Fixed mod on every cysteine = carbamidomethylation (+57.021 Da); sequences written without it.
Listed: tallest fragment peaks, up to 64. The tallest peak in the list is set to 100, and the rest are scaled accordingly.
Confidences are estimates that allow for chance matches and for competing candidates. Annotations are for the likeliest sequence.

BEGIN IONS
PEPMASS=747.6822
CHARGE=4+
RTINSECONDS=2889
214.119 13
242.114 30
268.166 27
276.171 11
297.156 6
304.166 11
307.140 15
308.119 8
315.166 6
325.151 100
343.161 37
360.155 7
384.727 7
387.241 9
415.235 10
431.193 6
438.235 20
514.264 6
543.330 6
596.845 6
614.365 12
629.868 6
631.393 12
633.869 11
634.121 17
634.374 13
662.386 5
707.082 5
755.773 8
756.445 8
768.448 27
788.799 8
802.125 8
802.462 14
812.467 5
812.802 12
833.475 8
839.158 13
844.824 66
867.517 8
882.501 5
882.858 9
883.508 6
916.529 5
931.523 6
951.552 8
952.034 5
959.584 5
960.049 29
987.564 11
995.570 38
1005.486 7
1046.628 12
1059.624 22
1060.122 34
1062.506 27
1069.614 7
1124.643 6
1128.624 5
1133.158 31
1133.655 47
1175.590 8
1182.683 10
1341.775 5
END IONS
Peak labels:
mz,ion
631.39,y5
768.45,y6 +H
384.73,y6(2+)
867.52,y7 +V
1128.62,y9 +NF
960.05,y16(2+)
995.57,y17(2+) +A
1059.62,y18(2+) +K
1133.16,y19(2+) +F
755.77,y19(3+)
1182.68,y20(2+) +V
788.80,y20(3+)
812.47,y21(3+) +A
844.82,y22(3+) +P
882.50,y23(3+) +L
242.11,b2 +[+27.9949]-NV
343.16,b3 +T
1069.61,b10
987.56,b18(2+)
614.37,y5-17
662.39,y11-17(2+)
951.55,y16-17(2+)
1124.64,y19-17(2+)
325.15,b3-18
438.24,b4-18
214.12,a2
315.17,a3
268.17,int PAV
276.17,int FK
415.24,int PAVF
543.33,int PAVFK
812.80,y21(3+) M+1
1060.12,y18(2+) M+1
1133.66,y19(2+) M+1
Matches:
- [+27.9949]-NVTLPAVFKAPIRPDIVNFVHTNLRK (confidence 80%)

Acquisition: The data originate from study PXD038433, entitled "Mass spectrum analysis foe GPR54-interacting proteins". The sample material stems from Mus musculus. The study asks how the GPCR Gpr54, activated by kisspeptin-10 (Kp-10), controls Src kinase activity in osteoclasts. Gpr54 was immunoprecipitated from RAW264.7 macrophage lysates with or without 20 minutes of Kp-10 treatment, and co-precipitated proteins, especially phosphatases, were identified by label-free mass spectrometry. The sample: strain: RAW264.7; material: macrophage cell line whole-cell lysate; time: 20 minutes; extract: anti-Gpr54 immunoprecipitation, on-bead tryptic digest. Peptides were produced with trypsin as the protease. Note that the data were acquired on Q Exactive with HCD fragmentation.